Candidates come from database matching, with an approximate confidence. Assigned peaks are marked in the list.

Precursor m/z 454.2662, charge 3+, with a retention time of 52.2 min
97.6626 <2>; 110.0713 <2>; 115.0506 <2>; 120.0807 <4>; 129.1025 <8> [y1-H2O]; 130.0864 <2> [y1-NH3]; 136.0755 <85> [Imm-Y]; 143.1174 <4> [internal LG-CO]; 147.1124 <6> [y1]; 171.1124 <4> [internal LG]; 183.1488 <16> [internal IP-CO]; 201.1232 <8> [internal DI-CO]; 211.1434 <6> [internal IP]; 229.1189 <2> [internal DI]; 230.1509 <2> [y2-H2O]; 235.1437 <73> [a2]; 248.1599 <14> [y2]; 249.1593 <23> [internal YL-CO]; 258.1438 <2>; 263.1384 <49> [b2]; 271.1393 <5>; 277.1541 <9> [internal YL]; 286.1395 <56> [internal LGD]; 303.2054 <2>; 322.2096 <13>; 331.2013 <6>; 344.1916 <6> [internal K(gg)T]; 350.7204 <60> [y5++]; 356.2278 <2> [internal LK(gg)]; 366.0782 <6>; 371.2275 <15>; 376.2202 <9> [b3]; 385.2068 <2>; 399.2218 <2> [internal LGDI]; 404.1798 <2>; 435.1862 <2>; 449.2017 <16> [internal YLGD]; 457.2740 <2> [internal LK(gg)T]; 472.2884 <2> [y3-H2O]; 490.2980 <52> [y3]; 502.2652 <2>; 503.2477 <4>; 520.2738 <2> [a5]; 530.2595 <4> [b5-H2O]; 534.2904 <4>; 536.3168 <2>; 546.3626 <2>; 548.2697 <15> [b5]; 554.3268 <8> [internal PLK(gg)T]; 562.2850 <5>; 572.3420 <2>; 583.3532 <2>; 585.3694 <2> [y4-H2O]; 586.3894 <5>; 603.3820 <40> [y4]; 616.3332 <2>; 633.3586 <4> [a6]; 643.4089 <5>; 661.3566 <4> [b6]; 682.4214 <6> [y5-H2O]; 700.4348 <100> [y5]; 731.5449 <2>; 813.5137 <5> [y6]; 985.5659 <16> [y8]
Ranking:
1) VYLGDIPLK(gg)TK	99%
Elemental formula: C63H105N15O18
Mass error: +0.4 ppm
Cleavages seen: 8 of 10
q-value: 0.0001
Protein's organism: Mus musculus

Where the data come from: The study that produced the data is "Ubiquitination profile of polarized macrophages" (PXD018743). Sample organism: Mus musculus. Protease: trypsin. The mass spectrometer used was Q Exactive, with HCD as the fragmentation method.